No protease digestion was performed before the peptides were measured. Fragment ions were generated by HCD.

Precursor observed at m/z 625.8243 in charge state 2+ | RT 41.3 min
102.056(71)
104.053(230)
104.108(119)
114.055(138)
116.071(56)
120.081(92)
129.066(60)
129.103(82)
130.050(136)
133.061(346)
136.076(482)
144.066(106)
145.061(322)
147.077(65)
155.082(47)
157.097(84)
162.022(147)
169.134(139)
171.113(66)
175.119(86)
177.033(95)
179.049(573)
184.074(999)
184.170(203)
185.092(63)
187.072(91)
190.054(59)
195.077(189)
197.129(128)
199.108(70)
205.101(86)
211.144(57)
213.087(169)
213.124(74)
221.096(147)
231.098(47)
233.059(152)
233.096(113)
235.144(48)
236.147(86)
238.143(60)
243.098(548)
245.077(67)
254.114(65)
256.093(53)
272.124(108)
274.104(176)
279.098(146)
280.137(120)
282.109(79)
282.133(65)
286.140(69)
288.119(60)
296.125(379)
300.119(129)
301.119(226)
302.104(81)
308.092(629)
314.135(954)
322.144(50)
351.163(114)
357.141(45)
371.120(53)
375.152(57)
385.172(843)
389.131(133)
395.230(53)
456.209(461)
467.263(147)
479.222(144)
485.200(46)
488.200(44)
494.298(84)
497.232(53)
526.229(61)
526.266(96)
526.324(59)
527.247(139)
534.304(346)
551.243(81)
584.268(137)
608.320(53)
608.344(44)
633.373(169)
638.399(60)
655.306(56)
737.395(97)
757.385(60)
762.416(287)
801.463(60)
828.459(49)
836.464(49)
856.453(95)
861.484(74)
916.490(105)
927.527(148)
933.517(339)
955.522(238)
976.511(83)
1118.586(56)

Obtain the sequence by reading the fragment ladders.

Precursor record: m/z 625.8243 | charge 2+ | neutral mass 1249.634 Da.

Reading from the C-terminal end, the y series starts at water plus a proton (19.018):
y1 133.061: +114.043 = N
y2 296.125: +163.064 = Y
y? 737.395: +441.270 = a gap (residues unknown)
y? 836.464: +99.069 = V
y? 933.517: +97.053 = P
From the last y ion up to MH+: 317.12 = possibly M + W (order not shown)

From the N-terminus, the b series, with one proton (1.007) as its origin:
b1 144.066: +143.059 = T with the terminal +42.01
b2 231.098: +87.032 = S
b? 757.385: +526.287 = a gap (residues unknown)
b? 856.453: +99.068 = V
b? 955.522: +99.069 = V
b? 1118.586: +163.064 = Y
Delta (MH+ - H2O - last b): 114.04 = N

From b 231.098, y 933.517 and the neutral mass: 87.03 = S
From b 757.385, y 737.395 and the neutral mass: 243.13 = possibly D + K, or R + S (order not shown)

That gives [Acetyl]-TSSPV[gap 243.13]VVYN; these steps do not settle the rest.

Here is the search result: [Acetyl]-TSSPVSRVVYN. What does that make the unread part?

Gap 243.13 -> SR (243.133)
Peptide mass: 1249.630 Da (calculated).

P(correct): 0.99
Peak annotations: imm Y (136.076), y(2) (296.125), y(1) (133.061), y(8) (933.517), b(9) (955.522), b(2)-H2O (213.087), a(9) (927.527), y(8)++ (467.263), y(2)-NH3 (279.098), b(3)-H2O (300.119), b(1) (144.066), y(8)-NH3 (916.490), y(6) (737.395), b(8) (856.453), b(7) (757.385), b(10) (1118.586), a(1) (116.071), y(7) (836.464), a(8) (828.459), b(2) (231.098)